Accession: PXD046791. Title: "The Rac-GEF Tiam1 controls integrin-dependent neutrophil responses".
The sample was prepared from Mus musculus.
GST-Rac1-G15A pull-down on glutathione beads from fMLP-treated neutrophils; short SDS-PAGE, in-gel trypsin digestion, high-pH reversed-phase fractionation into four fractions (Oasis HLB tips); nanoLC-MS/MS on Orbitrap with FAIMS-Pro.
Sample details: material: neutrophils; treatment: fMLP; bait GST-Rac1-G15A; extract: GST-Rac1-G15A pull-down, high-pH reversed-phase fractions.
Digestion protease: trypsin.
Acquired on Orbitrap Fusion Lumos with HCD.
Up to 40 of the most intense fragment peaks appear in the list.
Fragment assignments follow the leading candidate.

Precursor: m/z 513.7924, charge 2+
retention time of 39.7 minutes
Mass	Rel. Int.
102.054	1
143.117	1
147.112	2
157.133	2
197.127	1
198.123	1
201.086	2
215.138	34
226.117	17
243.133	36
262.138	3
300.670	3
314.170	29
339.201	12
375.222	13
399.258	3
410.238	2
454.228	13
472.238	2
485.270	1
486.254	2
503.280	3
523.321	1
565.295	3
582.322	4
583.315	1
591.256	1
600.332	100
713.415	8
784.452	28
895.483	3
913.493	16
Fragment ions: y1 = 147.112, y2 = 262.138, y3 = 375.222, y4 = 503.280, y5 = 600.332, y5 2+ = 300.670, y6 = 713.415, y7 = 784.452, y8 = 913.493, b2 = 243.133, b3 = 314.170, y4-H2O = 485.270, y4-NH3 = 486.254, y5-H2O = 582.322, y8-H2O = 895.483, a2 = 215.138, internal PQ-CO = 198.123, internal EA = 201.086, internal PQ = 226.117, internal IPQ = 339.201, internal AIPQ = 410.238, internal PQID = 454.228, immonium E = 102.054
ID: IEAIPQIDK
Estimated probability: 99%
Mods: none; Formula: C46H79N11O15; Mass error: -5.3 ppm; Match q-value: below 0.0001; Protein match: Glutathione S-transferase class-mu 26 kDa isozyme (P08515); Location: 183-191; Measured neutral mass: 1025.570 Da; Order not shown by the fragments: none